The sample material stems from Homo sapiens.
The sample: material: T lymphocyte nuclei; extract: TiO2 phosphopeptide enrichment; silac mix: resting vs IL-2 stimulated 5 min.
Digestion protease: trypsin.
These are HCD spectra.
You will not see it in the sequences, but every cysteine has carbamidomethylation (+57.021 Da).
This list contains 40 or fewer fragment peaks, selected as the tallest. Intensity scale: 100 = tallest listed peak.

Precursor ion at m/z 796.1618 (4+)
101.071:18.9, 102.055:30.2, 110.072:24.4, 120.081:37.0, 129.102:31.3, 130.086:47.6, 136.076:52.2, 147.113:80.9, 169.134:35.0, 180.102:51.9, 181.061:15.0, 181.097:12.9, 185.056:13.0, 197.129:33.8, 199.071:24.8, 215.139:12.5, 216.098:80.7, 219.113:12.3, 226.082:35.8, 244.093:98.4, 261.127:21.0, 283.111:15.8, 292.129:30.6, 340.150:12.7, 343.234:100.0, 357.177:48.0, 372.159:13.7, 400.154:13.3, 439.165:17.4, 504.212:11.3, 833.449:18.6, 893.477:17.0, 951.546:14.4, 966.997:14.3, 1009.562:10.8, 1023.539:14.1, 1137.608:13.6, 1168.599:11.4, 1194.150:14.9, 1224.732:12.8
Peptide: NELM(ox)YQLEQDHDLQAILQERELLPVK
Confidence: probable
Competing matches: n/a
Molecular formula: C139H225N37O46S
Calculated monoisotopic mass: 3180.6125 Da
Precursor error: +1.8 ppm
Bonds covered: 9 of 25
From protein: ATP-dependent RNA helicase A (DHX9, Q08211)
Location: 366-391
Organism: Homo sapiens
Precursor neutral mass: 3180.618 Da
Order not fixed by the main ion series: N1-E2, Y5-Q6, E8-D10, H11-I16, L17-L23, P24-V25
Fragment matches: 147.113 (y1) | 343.234 (y3) | 1224.732 (y10) | 951.546 (y16^2) | 1137.608 (y19^2) | 1194.150 (y20^2) | 893.477 (y22^3) | 244.093 (b2) | 357.177 (b3) | 504.212 (b4) | 129.102 (y1-H2O) | 130.086 (y1-NH3) | 226.082 (b2-H2O) | 340.150 (b3-NH3) | 216.098 (a2) | 169.134 (PV-CO internal) | 197.129 (PV internal) | 261.127 (LM(ox) internal) | 292.129 (YQ internal) | 439.165 (M(ox)YQ internal) | 101.071 (Imm-Q) | 102.055 (Imm-E) | 110.072 (Imm-H) | 136.076 (Imm-Y)